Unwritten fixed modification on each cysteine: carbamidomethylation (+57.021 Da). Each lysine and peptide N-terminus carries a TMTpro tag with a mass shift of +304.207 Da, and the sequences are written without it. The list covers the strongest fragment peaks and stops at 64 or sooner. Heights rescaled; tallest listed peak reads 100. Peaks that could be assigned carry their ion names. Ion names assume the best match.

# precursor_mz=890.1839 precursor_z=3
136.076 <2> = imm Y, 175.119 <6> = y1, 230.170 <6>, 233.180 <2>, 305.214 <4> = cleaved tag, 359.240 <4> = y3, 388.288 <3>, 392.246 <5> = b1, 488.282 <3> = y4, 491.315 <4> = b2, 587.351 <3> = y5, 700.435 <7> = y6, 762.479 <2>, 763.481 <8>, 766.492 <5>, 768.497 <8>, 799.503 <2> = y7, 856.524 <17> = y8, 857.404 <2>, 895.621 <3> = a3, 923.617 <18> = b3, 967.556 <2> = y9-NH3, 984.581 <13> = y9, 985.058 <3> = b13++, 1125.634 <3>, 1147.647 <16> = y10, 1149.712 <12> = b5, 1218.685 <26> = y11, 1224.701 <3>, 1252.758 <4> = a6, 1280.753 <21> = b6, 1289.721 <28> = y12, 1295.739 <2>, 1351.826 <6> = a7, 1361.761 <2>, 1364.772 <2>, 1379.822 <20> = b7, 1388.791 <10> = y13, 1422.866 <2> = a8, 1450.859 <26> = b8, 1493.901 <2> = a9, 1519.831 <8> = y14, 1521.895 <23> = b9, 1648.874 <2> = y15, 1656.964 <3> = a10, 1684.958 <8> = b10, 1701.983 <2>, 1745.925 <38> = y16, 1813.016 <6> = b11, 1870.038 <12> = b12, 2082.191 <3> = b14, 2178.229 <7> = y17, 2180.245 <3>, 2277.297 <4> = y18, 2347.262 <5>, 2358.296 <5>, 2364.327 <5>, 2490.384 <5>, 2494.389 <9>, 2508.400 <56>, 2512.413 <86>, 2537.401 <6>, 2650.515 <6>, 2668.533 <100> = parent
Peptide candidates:
1. SVKPEMVAAYQGVLVELAR (confident, 99%)
Formula: C108[13C]14H204N26[15N]4O33S | Precursor mass error: +0.7 ppm | Matched intensity: 67% | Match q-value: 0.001 | Protein: Neurochondrin (Ncdn, O35095) | Cleavage: one end was not made by the enzyme | Residues whose order the peaks leave open: L17-A18

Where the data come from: Biological source: Rattus norvegicus. Recorded for this sample: material: hippocampus; time: young adult (8 weeks old at start); tmt mix: ethanol gavage and water gavage rats; fraction: 14. Digestion: trypsin. For these measurements the instrument was Q Exactive HF.